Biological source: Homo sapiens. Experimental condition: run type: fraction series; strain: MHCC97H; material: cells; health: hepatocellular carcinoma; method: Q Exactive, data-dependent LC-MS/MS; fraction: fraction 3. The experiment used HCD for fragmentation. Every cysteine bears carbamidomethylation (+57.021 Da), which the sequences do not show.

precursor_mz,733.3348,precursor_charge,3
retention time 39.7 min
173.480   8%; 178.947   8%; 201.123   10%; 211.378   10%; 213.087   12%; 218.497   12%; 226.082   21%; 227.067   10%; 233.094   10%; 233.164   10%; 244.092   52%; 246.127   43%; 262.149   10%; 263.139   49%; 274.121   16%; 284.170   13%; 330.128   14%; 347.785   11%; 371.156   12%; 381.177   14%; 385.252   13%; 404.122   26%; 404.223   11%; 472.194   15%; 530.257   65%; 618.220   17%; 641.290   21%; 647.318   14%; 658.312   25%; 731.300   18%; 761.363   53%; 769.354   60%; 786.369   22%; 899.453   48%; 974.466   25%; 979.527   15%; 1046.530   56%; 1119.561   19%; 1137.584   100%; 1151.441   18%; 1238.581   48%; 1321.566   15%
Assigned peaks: y6 at 530.26; y7 at 658.31; y8 at 786.37; y9 at 899.45; y10 at 1046.53; b5 at 618.22; b6 at 731.30; y7-NH3 at 641.29; y8-NH3 at 769.35; a2 at 201.12
Best candidate: IDCDNLEQYFIQQGGGPDK picked at isotope +1 - highly likely
Molecular formula: C94H141N25O34S | Calculated mass: 2195.9793 Da | Intensity explained: 33% | Bond coverage: 7 of 18 | Observed mass: 2196.983 Da (M+1 peak)